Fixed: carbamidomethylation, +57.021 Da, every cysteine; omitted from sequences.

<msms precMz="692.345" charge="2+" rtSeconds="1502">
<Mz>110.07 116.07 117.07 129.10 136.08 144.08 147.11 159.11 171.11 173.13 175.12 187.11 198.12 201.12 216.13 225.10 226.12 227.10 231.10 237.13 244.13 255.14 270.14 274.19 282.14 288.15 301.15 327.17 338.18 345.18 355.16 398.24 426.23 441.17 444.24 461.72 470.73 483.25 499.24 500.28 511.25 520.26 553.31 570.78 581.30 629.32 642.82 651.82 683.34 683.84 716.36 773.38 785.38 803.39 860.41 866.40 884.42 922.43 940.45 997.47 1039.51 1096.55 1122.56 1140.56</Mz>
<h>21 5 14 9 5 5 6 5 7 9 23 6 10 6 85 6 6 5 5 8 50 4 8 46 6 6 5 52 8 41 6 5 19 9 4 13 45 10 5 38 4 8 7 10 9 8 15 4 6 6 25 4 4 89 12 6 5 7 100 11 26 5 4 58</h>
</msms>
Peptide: GSVTVHSSEPEVR 0.99
Modifications: none
Monoisotopic mass: 1382.6790 Da
Matched intensity: 87%
Cleavages seen: 9 of 12
Protein: Junctional adhesion molecule A (F11R, Q9Y624)
Species: Homo sapiens
Residues the ladder does not order: G1-V3, P10-E11
Fragment ions: 175.12 y1; 274.19 y2; 500.28 y4; 629.32 y5; 716.36 y6; 803.39 y7; 940.45 y8; 470.73 y8++; 1039.51 y9; 520.26 y9++; 1140.56 y10; 570.78 y10++; 244.13 b3; 345.18 b4; 444.24 b5; 581.30 b6; 483.25 y4-NH3; 785.38 y7-H2O; 922.43 y8-H2O; 461.72 y8-H2O++; 511.25 y9-H2O++; 1122.56 y10-H2O; 226.12 b3-H2O; 327.17 b4-H2O; 426.23 b5-H2O; 866.40 b9-H2O; 117.07 a2; 216.13 a3; 553.31 a6; 683.34 precursor-H2O++; 159.11 internal SV-CO; 173.13 internal VT-CO; 187.11 internal SV; 201.12 internal VT; 225.10 internal HS; 227.10 internal EP; 237.13 internal VH; 270.14 internal SVT-H2O; 288.15 internal SVT; 338.18 internal TVH; 441.17 internal HSSE; 110.07 Imm-H; 683.84 precursor-H2O++ isotope

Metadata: Organism: Homo sapiens. Recorded for this sample: clinical group: histologically normal; time: adult; material: platelets; extract: SDS-PAGE gel protein fractionation; method: gel fractionation, LTQ Orbitrap Elite; fraction: 21. MS/MS fragmentation: HCD.